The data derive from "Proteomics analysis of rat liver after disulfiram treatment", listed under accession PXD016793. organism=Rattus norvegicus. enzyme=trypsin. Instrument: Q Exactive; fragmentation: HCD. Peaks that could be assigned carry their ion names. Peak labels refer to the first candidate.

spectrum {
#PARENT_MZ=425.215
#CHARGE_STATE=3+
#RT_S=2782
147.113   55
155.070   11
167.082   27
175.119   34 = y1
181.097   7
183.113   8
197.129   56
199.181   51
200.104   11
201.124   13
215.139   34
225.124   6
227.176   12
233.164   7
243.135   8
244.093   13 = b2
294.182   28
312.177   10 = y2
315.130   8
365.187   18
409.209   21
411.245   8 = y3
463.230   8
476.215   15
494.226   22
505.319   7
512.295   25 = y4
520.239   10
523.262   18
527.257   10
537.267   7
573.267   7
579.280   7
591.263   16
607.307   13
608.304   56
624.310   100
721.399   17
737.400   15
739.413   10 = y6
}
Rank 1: DQYQNITVHR
Probability correct: 90%
Also possible: none
Modified residues: none | Calculated mass: 1272.6211 Da | Bonds covered: 6 of 9 | From protein: X-ray repair cross complementing 5 (Xrcc5, A0ABK0LB79) | Taxon: Rattus norvegicus | Measured neutral mass: 1272.623 Da | Residues whose order the peaks leave open: D1-Q2, Y3-Q4, N5-I6